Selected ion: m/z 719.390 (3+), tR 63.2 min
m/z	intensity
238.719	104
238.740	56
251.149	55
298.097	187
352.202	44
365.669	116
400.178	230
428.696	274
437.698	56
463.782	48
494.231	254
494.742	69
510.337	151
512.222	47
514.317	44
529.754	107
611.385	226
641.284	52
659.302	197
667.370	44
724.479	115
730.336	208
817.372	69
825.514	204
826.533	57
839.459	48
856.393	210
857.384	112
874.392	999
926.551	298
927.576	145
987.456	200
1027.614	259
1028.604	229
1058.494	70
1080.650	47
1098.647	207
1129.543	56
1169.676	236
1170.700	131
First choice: HC(+57.02)LTFASGLAATTTITHLLK (prob. 99%)
Modified residues: carbamidomethylation on C2; Formula: C96H158N26O28S; Matched intensity: 83%; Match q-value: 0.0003; Protein: Cystathionine gamma-lyase (Cth, A0A0G2K3C5); Position in protein: 82-101; Residues whose order the peaks leave open: H1-C2, L3-T4, H17-K20
Labelled peaks: 874.39 b8, 926.55 y8, 428.70 b8-H2O^2, 1027.61 y9, 494.23 b9^2, 1169.68 y11, 400.18 b7-H2O^2, 611.39 y5, 856.39 b8-H2O, 730.34 b6, 1098.65 y10, 825.51 y7, 987.46 b9, 659.30 b5, 298.10 b2, 510.34 y4, 365.67 b6^2, 724.48 y6, 529.75 b10^2, 1058.49 b10, 817.37 b7, 1129.54 b11, 437.70 b8^2, 251.15 internal-HL, 641.28 b5-H2O, 463.78 y8^2, 1080.65 y10-H2O, 512.22 b4, 514.32 y9^2

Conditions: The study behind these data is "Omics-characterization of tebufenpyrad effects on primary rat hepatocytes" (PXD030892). The sample was prepared from Rattus norvegicus. Cells lysed in IP lysis buffer; media proteins acetone-precipitated; urea denaturation, TCEP reduction, iodoacetamide alkylation, trypsin digestion, C18 tip desalting; LC-MS/MS on Q Exactive. Sample details: treatment: vehicle (DMSO); dose: 0 µM (1% DMSO); time: 24 h. The protease here was trypsin. The data come from Q Exactive.